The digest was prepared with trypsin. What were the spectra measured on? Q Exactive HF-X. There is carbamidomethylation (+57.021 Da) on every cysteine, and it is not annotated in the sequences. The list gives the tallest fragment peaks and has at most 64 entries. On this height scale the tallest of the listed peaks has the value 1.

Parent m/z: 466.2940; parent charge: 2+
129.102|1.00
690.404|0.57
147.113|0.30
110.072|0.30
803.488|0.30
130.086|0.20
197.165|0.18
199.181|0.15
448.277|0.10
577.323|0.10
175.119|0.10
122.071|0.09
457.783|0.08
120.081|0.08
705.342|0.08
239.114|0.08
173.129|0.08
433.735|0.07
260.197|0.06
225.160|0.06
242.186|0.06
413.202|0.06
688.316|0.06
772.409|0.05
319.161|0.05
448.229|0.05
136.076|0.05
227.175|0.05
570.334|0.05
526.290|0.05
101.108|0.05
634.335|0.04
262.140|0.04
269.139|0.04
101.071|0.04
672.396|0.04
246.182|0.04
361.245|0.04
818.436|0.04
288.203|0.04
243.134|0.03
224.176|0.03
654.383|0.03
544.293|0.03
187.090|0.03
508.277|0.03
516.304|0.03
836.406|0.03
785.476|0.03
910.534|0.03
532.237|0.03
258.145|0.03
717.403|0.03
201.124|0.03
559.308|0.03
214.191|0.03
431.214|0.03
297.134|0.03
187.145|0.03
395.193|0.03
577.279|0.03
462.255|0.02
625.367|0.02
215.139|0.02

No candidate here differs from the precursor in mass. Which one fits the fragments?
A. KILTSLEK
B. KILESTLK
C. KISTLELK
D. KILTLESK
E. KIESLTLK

B; KILESTLK. A count of matched b and y ions gives 6 for A, 10 for B, 7 for C, 6 for D and 8 for E.

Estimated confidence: 0.99
Peak labels:
129.102: y1-H2O
690.404: y6
147.113: y1
803.488: y7
130.086: y1-NH3
448.277: y4
577.323: y5
457.783: precursor-NH3²⁺
260.197: y2
225.160: b2-NH3
242.186: b2
101.108: a1
672.396: b6
361.245: y3
224.176: b2-H2O
654.383: b6-H2O
785.476: b7
559.308: y5-H2O
214.191: a2
431.214: int(LEST)